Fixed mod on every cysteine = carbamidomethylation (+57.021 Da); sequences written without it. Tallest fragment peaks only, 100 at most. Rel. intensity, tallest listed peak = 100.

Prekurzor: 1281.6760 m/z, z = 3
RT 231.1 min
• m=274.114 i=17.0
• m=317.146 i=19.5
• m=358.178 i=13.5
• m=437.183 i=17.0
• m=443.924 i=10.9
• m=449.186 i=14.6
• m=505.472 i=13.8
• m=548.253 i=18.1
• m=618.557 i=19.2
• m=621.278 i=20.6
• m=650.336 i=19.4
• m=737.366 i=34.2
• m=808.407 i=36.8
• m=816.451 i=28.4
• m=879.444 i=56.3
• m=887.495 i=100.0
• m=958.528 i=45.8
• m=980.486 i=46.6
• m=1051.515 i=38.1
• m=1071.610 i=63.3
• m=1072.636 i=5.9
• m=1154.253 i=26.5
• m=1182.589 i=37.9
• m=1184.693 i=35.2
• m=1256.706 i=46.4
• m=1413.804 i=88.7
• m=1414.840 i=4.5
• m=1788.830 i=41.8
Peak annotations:
- y8, 816.451
- y9 +A, 887.495
- y10 +A, 958.528
- y11 +L, 1071.610
- y12 +L, 1184.693
- y15 +GTA, 1413.804
- b4, 317.146
Peptide candidates:
1) TTGGIFVTNPGASHLTCFLDQVLGTALLAAGALAITDR (0.60)

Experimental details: Biological source: Schistosoma mansoni. Cleaved with trypsin.